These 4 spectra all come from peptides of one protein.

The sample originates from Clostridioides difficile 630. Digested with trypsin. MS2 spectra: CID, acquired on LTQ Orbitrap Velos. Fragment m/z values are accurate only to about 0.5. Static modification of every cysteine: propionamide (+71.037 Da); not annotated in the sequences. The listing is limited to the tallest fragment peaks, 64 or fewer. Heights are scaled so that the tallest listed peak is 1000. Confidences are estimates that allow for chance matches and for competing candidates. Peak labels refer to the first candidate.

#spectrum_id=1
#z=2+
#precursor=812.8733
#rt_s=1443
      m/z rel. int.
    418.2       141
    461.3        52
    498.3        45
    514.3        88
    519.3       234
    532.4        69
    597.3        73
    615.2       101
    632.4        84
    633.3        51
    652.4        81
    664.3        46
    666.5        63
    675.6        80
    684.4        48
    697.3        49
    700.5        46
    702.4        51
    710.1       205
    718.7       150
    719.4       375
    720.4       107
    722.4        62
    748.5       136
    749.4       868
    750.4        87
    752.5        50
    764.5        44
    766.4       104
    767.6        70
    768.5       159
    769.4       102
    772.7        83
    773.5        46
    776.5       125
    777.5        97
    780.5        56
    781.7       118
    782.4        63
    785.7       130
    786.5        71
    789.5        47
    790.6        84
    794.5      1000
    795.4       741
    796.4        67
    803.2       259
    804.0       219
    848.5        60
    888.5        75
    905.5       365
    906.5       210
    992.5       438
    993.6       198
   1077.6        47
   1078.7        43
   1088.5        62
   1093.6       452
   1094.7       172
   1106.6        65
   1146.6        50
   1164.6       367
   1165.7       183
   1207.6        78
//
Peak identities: 418.2 y4+, 519.3 y5+, 632.4 y6+, 719.4 y7+, 848.5 y8+, 905.5 y9+, 992.5 y10+, 1093.6 y11+, 1164.6 y12+, 675.6 y14++, 461.3 b5+, 532.4 b6+, 633.3 b7+, 906.5 b10+, 1106.6 b12+, 1207.6 b13+, 1146.6 y12-H2O+, 514.3 b6-H2O+, 1088.5 b12-H2O+, 993.6 y10+ M+1, 1094.7 y11+ M+1, 1165.7 y12+ M+1
Candidate: TSSGQATSGESLTGADR - 0.99

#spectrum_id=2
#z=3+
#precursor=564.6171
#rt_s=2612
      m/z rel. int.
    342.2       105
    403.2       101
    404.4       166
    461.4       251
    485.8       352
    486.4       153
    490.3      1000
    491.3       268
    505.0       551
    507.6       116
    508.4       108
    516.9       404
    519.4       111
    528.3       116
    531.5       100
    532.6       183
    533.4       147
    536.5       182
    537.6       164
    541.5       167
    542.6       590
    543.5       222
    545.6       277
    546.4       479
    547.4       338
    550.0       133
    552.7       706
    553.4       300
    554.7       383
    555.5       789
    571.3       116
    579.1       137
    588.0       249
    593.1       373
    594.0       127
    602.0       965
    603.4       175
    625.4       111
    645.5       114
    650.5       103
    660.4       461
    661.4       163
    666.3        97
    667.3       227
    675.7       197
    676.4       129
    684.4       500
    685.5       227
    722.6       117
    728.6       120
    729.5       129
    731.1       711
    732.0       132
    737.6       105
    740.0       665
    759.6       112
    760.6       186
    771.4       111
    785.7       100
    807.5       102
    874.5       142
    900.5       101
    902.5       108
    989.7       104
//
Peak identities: 403.2 y3+, 490.3 y4+, 603.4 y5+, 660.4 y6+, 807.5 y7+, 404.4 y7++, 461.4 y8++, 505.0 y9++, 625.4 y11++, 740.0 y13++, 342.2 b3+, 571.3 b5+, 684.4 b6+, 771.4 b7+, 516.9 b9++, 545.6 b10++, 602.0 b11++, 645.5 b12++, 759.6 b14++, 593.1 b11-H2O++, 491.3 y4+ M+1, 661.4 y6+ M+1, 685.5 b6+ M+1
Candidate: NVQTQLSNM[+15.9949]GISVER - 0.99

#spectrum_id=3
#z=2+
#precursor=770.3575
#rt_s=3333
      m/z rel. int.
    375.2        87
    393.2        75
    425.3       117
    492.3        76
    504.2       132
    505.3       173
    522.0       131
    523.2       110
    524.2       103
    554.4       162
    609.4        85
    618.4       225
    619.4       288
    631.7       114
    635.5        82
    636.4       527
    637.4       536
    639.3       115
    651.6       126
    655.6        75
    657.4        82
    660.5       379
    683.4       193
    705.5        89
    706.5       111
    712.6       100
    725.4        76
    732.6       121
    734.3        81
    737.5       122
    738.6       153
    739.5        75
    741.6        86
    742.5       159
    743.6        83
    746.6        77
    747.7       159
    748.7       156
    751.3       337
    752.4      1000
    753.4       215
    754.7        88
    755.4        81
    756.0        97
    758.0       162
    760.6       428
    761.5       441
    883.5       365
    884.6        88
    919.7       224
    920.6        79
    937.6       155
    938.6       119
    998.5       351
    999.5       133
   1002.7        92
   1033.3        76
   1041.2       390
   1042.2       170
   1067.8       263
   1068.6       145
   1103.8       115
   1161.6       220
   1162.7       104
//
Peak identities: 425.3 y3+, 554.4 y4+, 683.4 y5+, 883.5 y7+, 998.5 y8+, 1161.6 y9+, 660.5 y11++, 657.4 b6+, 639.3 b6-H2O+, 752.4 b7-H2O+ or y6-H2O+, 761.5 precursor-H2O++, 884.6 y7+ M+1, 999.5 y8+ M+1, 1162.7 y9+ M+1
Candidate: GYGTYDLSEEHLR - 0.99

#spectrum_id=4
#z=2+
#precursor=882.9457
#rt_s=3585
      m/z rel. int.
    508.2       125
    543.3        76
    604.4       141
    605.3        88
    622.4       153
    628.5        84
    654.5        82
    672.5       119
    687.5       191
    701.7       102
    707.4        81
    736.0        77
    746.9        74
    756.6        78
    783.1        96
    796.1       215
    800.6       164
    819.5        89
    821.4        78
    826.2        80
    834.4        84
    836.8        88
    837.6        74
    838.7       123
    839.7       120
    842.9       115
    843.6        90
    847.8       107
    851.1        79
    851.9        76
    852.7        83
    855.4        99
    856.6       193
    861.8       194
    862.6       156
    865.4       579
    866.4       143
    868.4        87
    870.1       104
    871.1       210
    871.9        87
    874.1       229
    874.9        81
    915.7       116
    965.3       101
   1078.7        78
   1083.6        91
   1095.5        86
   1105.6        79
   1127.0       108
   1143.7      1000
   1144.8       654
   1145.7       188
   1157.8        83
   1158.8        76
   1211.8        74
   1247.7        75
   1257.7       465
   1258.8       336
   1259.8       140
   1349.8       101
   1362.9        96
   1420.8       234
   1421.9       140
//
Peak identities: 687.5 y7+, 800.6 y8+, 915.7 y9+, 1143.7 y11+, 1257.7 y12+, 1420.8 y13+, 796.1 y15++, 508.2 b5+, 622.4 b6+, 1078.7 b10+, 1349.8 b13+, 604.4 b6-H2O+, 874.1 precursor-H2O++, 1144.8 y11+ M+1, 1258.8 y12+ M+1, 1421.9 y13+ M+1
Candidate: SSVAYNPMDLGLTTPAK - 0.99

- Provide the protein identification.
  Cell surface protein cwp84 (cwp84, Q183M1).

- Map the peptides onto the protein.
  SSVAYNPMDLGLTTPAK (92-108), GYGTYDLSEEHLR (133-145), TSSGQATSGESLTGADR (496-512), NVQTQLSNMGISVER (591-605).

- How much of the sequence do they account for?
  62 of 803 residues, which is 8%.